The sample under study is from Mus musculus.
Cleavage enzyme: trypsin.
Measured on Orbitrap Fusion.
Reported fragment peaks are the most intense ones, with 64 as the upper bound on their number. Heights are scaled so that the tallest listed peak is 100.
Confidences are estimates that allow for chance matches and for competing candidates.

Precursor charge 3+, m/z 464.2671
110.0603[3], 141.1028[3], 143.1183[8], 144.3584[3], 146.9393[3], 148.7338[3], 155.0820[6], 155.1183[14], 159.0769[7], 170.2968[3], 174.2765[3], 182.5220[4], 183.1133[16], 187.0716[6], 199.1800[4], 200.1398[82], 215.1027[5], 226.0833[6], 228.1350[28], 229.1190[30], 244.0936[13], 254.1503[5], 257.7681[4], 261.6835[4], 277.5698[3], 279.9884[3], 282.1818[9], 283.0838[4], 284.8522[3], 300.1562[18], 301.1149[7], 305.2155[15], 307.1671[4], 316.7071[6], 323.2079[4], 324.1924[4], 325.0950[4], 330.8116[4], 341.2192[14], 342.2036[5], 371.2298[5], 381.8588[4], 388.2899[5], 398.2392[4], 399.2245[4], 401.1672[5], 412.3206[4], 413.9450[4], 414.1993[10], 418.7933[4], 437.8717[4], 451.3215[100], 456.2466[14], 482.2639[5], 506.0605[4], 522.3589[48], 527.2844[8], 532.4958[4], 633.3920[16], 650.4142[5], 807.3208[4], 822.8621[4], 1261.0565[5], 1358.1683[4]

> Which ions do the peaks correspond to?
451.3215: y(1)
522.3589: y(2)
261.6835: y(2)++
650.4142: y(3)
228.1350: b(2)
341.2192: b(3)
456.2466: b(4)
527.2844: b(5)
633.3920: y(3)-NH3
323.2079: b(3)-H2O
324.1924: b(3)-NH3
200.1398: a(2)
159.0769: int. DA-CO
187.0716: int. DA
215.1027: int. VD
229.1190: int. LD
244.0936: int. DQ
300.1562: int. LDA
342.2036: int. LLD
399.2245: int. LDAV
401.1672: int. DAVD
414.1993: int. AVDQ
305.2155: intact tag

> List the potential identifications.
NLLDAVDQAK(+304.21) [0.99]

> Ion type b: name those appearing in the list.
b2, b3, b4 and b5.

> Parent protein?
Protein-tyrosine kinase 2-beta (Ptk2b, Q9QVP9), residues 989 to 998.

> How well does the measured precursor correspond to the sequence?
The expected m/z is 464.2669, making the error +0.5 ppm.